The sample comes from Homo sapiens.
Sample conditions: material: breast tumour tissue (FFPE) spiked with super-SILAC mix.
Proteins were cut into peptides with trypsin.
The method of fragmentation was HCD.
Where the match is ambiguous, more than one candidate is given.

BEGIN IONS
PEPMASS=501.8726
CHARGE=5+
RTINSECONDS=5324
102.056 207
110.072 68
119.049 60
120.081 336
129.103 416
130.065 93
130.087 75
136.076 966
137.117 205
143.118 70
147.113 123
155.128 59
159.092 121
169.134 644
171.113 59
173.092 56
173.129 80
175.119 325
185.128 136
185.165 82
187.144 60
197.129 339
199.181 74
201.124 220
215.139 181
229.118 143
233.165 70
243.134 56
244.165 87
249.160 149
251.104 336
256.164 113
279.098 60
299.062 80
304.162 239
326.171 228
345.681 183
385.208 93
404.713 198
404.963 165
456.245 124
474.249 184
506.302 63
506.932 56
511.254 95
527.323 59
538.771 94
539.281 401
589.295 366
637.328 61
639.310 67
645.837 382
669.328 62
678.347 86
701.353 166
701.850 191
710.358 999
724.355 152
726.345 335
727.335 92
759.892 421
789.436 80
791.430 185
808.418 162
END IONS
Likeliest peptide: YTKIIDGVPVEITEKETREER (good, 95%)
Modifications: none
Protein match: Periostin (POSTN, Q15063)
Location: 733-753
Fragment annotation:
| m/z | ion |
|---|---|
| 102.056 | imm E |
| 136.076 | imm Y |
| 169.134 | internal-VP-CO |
| 175.119 | y1 |
| 187.144 | internal-IT-CO |
| 197.129 | internal-VP |
| 201.124 | internal-ID-CO |
| 215.139 | internal-IT |
| 229.118 | internal-ID |
| 243.134 | internal-EI |
| 304.162 | y2 |
| 326.171 | internal-PVE |
| 345.681 | y5(2+) |
| 385.208 | internal-IDGV |
| 474.249 | y7(2+) |
| 506.302 | b4 |
| 506.932 | y12(3+) |
| 538.771 | y8(2+) |
| 539.281 | y13(3+) |
| 637.328 | y10-NH3(2+) |
| 645.837 | y10(2+) |
| 701.353 | y11-H2O(2+) |
| 701.850 | y11-NH3(2+) |
| 710.358 | y11(2+) |
| 759.892 | y12(2+) |
| 791.430 | b7 |
| 808.418 | y13(2+) |